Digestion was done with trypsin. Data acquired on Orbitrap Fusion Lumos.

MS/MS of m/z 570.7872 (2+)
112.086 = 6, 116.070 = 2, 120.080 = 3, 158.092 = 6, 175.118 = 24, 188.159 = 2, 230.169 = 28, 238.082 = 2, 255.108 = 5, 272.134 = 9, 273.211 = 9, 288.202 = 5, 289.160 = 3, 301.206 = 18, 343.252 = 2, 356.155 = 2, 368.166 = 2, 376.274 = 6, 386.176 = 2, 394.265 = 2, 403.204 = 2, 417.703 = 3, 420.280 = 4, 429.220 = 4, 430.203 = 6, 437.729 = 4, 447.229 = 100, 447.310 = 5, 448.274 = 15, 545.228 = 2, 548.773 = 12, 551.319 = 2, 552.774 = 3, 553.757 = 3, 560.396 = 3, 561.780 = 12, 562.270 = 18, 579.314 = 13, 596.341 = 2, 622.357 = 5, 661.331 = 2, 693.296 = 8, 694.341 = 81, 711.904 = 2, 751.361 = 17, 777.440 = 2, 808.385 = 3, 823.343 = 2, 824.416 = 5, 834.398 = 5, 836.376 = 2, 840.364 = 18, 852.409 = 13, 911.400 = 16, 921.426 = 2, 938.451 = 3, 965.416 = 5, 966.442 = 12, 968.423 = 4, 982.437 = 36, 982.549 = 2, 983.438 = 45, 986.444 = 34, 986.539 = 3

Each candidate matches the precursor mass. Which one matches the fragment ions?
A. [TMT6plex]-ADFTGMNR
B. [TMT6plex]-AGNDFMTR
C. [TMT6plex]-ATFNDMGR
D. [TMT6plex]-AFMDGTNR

Best fit: D
Matched b and y ions stand at 6 for A, 4 for B, 4 for C and 11 for D.

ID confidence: 0.99
Explained peaks: 175.118: y1, 289.160: y2, 447.229: y4, 693.296: y6, 840.364: y7, 301.206: b1, 448.274: b2, 579.314: b3, 694.341: b4, 751.361: b5, 852.409: b6, 158.092: y1-17, 272.134: y2-17, 429.220: y4-18, 430.203: y4-17, 545.228: y5-17, 823.343: y7-17, 834.398: b6-18, 273.211: a1, 420.280: a2, 551.319: a3, 824.416: a6, 561.780: prec-18^2, 562.270: prec-17^2, 112.086: Imm-R-17, 120.080: Imm-F, 230.169: cleaved tag